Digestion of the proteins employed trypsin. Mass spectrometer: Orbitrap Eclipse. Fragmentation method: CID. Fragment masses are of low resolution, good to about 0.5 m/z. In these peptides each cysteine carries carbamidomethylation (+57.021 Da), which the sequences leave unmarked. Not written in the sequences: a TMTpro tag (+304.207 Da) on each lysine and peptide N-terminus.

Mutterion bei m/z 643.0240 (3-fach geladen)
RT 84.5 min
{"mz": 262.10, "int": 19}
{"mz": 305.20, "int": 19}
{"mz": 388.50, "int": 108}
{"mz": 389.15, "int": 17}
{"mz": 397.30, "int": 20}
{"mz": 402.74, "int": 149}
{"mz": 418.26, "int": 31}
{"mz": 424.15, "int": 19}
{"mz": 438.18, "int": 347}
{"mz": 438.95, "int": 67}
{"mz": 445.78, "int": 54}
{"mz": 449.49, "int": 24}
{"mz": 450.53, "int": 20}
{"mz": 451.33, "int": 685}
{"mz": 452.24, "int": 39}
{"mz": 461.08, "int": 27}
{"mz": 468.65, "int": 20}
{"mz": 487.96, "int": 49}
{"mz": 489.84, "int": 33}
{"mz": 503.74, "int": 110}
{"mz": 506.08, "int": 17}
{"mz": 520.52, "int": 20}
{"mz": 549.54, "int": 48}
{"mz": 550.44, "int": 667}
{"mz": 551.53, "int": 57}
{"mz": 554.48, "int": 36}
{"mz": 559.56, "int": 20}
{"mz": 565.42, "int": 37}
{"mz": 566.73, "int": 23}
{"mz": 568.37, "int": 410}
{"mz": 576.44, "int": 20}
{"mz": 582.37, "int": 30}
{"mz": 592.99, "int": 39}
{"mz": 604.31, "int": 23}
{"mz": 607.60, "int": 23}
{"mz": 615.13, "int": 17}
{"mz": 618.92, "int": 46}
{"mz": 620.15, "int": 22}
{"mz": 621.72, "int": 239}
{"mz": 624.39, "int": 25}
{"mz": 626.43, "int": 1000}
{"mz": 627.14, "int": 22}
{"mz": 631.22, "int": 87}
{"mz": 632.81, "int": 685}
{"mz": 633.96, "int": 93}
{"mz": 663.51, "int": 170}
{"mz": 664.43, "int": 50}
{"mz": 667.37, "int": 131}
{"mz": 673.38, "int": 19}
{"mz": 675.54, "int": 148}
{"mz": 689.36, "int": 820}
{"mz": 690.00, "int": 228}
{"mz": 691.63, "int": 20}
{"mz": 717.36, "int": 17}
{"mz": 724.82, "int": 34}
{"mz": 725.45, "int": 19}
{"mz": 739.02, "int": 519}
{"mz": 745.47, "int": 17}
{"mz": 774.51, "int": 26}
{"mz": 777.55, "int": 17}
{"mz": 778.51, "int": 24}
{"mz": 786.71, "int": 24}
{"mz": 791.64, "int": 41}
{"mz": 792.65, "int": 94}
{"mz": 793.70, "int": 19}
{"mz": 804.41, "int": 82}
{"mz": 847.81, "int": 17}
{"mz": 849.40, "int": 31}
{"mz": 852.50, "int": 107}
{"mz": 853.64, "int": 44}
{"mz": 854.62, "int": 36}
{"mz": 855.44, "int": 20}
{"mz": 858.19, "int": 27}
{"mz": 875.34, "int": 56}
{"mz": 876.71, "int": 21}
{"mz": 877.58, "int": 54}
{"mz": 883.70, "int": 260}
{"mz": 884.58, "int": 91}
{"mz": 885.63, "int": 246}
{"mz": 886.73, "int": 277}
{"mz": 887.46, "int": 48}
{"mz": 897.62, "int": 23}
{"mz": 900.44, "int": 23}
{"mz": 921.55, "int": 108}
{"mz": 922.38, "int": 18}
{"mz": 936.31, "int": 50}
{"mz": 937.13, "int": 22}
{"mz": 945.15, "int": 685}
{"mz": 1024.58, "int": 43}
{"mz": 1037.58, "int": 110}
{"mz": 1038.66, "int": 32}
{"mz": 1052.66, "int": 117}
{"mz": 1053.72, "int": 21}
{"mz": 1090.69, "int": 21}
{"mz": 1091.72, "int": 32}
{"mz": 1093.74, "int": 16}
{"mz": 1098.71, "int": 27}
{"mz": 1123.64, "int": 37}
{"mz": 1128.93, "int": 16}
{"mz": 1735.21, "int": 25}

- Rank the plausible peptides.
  {"TNFHAMEELVK": 0.99}

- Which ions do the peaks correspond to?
  689.36: b9++, 632.81: b8++, 451.33: y1, 550.44: y2, 739.02: b10++, 568.37: b7++, 438.18: b5++, 663.51: y3, 402.74: b4++, 667.37: b3, 1052.66: y6, 503.74: b6++, 921.55: y5, 792.65: y4, 631.22: y8++, 804.41: b4, 551.53: y2 isotope, 664.43: y3 isotope, 452.24: y1 isotope, 1123.64: y7, 774.51: y4-H2O, 1053.72: y6 isotope, 793.70: y4 isotope, 922.38: y5 isotope

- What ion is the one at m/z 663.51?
  You are looking at y3 at m/z 663.51, which corresponds to the last 3 residues (LVK), charge 1+.

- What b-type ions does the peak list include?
  b3, b4, b5, b6, b7, b8, b9 and b10.